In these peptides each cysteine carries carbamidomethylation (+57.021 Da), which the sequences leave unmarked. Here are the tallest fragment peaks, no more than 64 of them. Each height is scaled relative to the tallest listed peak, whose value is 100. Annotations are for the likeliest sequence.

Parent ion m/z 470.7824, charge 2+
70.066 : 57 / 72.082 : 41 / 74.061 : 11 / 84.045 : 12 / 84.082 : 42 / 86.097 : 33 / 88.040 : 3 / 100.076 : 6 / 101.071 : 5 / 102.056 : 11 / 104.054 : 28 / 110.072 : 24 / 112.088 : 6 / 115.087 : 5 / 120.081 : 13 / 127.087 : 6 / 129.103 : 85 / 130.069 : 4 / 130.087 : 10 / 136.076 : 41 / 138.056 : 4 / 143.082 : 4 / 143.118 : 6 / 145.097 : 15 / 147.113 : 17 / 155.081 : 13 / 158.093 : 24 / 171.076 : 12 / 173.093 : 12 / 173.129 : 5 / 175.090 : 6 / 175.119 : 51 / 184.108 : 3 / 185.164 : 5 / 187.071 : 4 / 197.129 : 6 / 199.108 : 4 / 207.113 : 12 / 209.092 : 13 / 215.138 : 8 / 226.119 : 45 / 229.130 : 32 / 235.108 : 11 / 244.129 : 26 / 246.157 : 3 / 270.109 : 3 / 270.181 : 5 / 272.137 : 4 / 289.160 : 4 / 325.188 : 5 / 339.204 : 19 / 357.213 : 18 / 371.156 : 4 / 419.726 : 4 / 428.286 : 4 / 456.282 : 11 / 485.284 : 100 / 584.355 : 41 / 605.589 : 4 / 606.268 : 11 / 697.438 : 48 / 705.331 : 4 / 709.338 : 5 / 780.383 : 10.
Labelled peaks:
mz,ion
175.119,y1 +R
289.160,y2 +N
485.284,y4 +PV
584.355,y5 +V
697.438,y6 +L
244.129,b2 +DK
357.213,b3 +L
456.282,b4 +V
158.093,y1-NH3
272.137,y2-NH3
226.119,b2-H2O
339.204,b3-H2O
88.040,a1
428.286,a4
197.129,internal-VP
70.066,imm(P)
72.082,imm(V)
84.082,imm(K-NH3)
86.097,imm(L/I)
112.088,imm(R-NH3)
Peptide call: DKLVPVNR
P(correct): 0.99
Lower-ranked matches: none found
Modifications: none; Molecular formula: C41H73N13O12; Calculated mass: 939.5502 Da; Precursor error: +0.1 ppm; Bonds covered: 5 of 7; Protein's organism: Paracoccus denitrificans; Neutral mass: 939.550 Da

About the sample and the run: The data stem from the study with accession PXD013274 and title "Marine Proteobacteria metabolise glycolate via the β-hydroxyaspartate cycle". Organism: Paracoccus denitrificans PD1222. Recorded for this sample: strain: PD1222; material: cells; time: mid-exponential phase; extract: SDS lysate, tryptic peptides (SP3). Proteolysis: trypsin. For these measurements the instrument was Q Exactive.